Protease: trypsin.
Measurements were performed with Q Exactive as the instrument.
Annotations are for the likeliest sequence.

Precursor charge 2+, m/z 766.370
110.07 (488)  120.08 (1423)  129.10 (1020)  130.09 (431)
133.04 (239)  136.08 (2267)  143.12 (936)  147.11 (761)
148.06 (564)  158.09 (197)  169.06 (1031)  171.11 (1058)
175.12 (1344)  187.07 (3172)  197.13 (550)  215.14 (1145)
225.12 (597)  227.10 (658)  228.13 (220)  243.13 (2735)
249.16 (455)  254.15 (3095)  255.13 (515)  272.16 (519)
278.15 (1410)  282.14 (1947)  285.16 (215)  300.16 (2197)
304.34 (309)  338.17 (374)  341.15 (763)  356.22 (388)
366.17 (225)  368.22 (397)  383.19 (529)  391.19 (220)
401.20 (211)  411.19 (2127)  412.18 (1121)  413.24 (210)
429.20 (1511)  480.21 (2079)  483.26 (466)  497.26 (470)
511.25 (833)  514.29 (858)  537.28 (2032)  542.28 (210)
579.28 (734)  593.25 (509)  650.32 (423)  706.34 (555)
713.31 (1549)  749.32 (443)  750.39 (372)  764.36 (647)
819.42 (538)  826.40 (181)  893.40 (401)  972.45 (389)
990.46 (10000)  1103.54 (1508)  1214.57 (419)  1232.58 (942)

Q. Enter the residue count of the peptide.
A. The peptide is 14 residues long.

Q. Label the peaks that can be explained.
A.
* 147.11 = y1 +K
* 278.15 = y2 +M
* 480.21 = y4 +SD
* 579.28 = y5 +V
* 650.32 = y6 +A
* 764.36 = y7 +N
* 893.40 = y8 +E
* 990.46 = y9 +P
* 1103.54 = y10 +L
* 1232.58 = y11 +E
* 187.07 = b2 +EG
* 300.16 = b3 +I
* 429.20 = b4 +E
* 542.28 = b5 +L
* 129.10 = y1-H2O
* 130.09 = y1-NH3
* 972.45 = y9-H2O
* 1214.57 = y11-H2O
* 169.06 = b2-H2O
* 282.14 = b3-H2O
* 411.19 = b4-H2O
* 272.16 = a3
* 401.20 = a4
* 514.29 = a5
* 143.12 = internal GI-CO
* 171.11 = internal GI
* 215.14 = internal IE-CO
* 225.12 = internal IE-H2O
* 227.10 = internal PE
* 243.13 = internal IE
* 285.16 = internal NAV
* 341.15 = internal PEN
* 356.22 = internal IEL
* 412.18 = internal PENA
* 413.24 = internal GIEL
* 511.25 = internal PENAV

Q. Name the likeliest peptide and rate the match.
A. {"EGIELPENAVSDMK": "almost certain"}